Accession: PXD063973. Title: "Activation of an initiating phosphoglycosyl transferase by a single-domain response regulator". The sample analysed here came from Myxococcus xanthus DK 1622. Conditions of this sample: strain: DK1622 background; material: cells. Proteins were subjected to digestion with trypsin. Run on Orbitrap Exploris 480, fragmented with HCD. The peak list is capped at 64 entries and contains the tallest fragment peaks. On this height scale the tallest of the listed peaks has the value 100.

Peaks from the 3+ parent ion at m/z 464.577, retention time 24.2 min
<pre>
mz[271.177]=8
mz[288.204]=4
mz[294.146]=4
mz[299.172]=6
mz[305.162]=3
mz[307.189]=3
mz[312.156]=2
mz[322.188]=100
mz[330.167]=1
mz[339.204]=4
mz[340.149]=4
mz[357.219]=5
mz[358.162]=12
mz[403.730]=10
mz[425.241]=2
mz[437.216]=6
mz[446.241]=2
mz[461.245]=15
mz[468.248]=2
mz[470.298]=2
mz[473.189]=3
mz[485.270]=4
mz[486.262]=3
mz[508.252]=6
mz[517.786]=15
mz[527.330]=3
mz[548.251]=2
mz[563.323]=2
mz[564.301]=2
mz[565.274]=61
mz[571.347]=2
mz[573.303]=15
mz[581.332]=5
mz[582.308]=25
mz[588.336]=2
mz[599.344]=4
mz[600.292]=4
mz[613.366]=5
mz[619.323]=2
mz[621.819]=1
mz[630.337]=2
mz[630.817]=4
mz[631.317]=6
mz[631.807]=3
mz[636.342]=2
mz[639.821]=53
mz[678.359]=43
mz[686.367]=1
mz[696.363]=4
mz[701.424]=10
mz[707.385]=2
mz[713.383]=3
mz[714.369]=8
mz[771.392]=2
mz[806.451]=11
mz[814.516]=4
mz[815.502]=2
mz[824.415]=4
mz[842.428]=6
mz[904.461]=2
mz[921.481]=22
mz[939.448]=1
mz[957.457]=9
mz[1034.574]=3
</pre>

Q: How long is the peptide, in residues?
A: The peptide is 12 residues long.

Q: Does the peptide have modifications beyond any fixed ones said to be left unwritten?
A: No, there is none to report.

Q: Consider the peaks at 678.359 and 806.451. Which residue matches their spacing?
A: The residue mass of lysine (K) is 128.095, which matches the gap of 128.092.

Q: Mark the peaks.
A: y2 +FR 322.188; y3 +D 437.216; y4 +A 508.252; y5 +G 565.274; y6 +L 678.359; y7 +K 806.451; y7^2 403.730; y8 +D 921.481; y8^2 461.245; y9 +I 1034.574; y9^2 517.786; y10^2 +E 582.308; y11^2 +D 639.821; b3 +LDE 358.162; b6 +IDK 714.369; y2-NH3 305.162; y5-NH3 548.251; y8-NH3 904.461; y10-H2O^2 573.303; y11-H2O^2 630.817; b3-H2O 340.149; b6-H2O 696.363; a3 330.167; IDKL internal 470.298; DEID internal 473.189

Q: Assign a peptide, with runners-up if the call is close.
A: LDEIDKLGADFR
How sure: 99%
Other contenders: none

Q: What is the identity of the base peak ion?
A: Ion: y2. m/z: 322.188. Corresponds to the last 2 residues (FR), charge 1+.